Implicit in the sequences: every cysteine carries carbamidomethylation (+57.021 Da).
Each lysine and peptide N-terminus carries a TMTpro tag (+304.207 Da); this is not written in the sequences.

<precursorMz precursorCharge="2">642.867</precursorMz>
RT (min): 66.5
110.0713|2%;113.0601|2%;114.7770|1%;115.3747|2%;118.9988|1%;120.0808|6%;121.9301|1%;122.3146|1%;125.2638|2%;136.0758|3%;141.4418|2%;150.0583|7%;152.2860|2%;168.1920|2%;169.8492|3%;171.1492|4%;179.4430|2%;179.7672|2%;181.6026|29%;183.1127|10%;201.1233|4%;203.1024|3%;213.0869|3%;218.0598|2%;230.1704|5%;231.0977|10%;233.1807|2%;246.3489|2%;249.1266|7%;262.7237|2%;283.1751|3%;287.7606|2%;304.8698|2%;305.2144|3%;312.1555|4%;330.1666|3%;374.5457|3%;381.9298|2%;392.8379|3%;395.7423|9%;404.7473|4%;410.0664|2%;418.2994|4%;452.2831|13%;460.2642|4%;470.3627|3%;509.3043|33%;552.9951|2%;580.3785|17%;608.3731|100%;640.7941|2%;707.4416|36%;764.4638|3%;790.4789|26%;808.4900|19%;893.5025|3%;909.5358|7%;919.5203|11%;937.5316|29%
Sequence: FGVVTEVVM
Conf.: 99%
Elemental formula: C53[13C]7H98N10[15N]2O16S; Calculated mass: 1283.7120 Da; Share of listed intensity explained: 74%; Backbone bonds with an ion: 8 of 8; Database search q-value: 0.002; Protein match: DAZ-associated protein 1 (Dazap1, Q9JII5); Order not fixed by the main ion series: none
Matched peaks: 120.0808 imm(F), 150.0583 y1, 183.1127 int. VT-H2O, 201.1233 int. VT, 203.1024 int. TE-CO, 213.0869 int. TE-H2O, 231.0977 int. TE, 249.1266 y2, 305.2144 cleaved tag, 312.1555 int. VTE-H2O, 330.1666 int. VTE, 452.2831 b1, 509.3043 b2, 580.3785 a3, 608.3731 b3, 707.4416 b4, 790.4789 b5-H2O, 808.4900 b5, 909.5358 a6, 919.5203 b6-H2O, 937.5316 b6

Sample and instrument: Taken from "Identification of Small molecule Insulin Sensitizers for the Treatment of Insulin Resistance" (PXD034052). The sample was sourced from Mus musculus. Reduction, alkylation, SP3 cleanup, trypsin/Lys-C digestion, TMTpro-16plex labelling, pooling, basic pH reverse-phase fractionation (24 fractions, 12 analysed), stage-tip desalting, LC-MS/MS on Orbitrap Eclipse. The sample: multiplex: pooled TMTpro-16plex channels of mixed experimental conditions. The peptides come from proteins digested with trypsin. Setup: Orbitrap Eclipse, HCD.